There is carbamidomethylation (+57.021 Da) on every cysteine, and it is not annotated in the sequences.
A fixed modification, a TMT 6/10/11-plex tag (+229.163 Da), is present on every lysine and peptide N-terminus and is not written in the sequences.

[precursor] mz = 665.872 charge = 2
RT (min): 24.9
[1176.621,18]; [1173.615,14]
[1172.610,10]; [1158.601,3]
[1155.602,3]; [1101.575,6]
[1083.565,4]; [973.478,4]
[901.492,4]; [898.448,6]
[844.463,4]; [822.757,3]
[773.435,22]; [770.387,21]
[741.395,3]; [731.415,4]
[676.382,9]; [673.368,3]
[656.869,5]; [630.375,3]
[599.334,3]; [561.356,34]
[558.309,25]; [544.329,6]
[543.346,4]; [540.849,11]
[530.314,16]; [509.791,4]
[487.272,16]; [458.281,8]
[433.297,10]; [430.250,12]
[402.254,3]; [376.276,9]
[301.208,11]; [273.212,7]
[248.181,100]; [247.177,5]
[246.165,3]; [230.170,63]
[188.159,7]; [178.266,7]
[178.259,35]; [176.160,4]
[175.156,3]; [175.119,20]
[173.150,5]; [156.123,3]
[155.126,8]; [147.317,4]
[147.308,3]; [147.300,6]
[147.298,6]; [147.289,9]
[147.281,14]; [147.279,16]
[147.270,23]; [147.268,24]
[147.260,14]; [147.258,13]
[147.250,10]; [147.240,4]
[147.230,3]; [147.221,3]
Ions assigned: whole tag 230.17, a1 273.21, b1 301.21, y1 376.28, a2 402.25, b2 430.25, y2 433.30, b3 487.27, a4 530.31, y3-H2O 543.35, y3-NH3 544.33, b4 558.31, y3 561.36, precursor-H2O^2 656.87, y4 676.38, b6 770.39, y5 773.44, b7 898.45, y7 901.49
Proposed sequence: AEGAPN(+0.98)QGK (secure, 99%)
PTMs: deamidation on N6
Calculated mass: 1329.7294 Da
Matched intensity: 38%
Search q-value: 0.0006

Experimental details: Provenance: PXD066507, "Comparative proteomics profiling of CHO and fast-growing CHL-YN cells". Derived from Cricetulus griseus. Experimental condition: tmt channels: CHO-K1-IgG cells, CHL-YN-IgG cells, lung tissue (triplicates); fraction: 12. Peptides were produced with trypsin as the protease. Fragmentation: HCD; instrument: Orbitrap Fusion Lumos.